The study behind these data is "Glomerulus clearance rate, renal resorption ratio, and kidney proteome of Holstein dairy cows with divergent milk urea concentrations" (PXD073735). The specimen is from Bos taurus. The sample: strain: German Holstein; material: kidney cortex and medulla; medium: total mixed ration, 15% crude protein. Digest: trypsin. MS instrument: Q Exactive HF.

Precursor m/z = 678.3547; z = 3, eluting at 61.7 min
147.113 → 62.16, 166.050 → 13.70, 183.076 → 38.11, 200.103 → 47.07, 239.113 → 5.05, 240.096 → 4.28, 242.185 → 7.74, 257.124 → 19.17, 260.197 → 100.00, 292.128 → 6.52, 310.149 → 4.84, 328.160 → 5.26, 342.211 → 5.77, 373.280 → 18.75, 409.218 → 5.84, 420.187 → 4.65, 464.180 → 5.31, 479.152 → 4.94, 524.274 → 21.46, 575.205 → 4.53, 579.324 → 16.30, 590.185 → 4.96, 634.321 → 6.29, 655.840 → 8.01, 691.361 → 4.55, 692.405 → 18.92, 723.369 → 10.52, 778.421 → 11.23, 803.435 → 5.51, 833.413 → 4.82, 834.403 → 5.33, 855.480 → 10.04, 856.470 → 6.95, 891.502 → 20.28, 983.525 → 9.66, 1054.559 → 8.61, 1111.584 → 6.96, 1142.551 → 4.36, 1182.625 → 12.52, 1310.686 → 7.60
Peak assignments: {"147.113": "y1", "183.076": "b2-17", "200.103": "b2", "239.113": "b3-18", "240.096": "b3-17", "242.185": "y2-18", "257.124": "b3", "260.197": "y2", "292.128": "int(YQ)", "310.149": "int(THA)", "328.160": "int(QQA)", "373.280": "y3", "409.218": "int(VTHA)", "420.187": "int(YQQ)", "464.180": "int(AQC[Trioxidation]L)", "479.152": "int(QAQC[Trioxidation])", "524.274": "y4", "655.840": "b12^2", "691.361": "b13^2", "723.369": "y6", "778.421": "b8", "834.403": "y7-17", "891.502": "b9", "1054.559": "b10", "1142.551": "y9", "1182.625": "b11", "1310.686": "b12"}
Leading candidate: AQGLVTHAIYQQAQC[Trioxidation]LLK
Reliability: fairly high, 90%
Mods: trioxidation on C15
Molecular formula: C88H145N25O28S
Theoretical neutral mass: 2032.0412 Da
Order not fixed by the main ion series: A1-Q2, L4-A8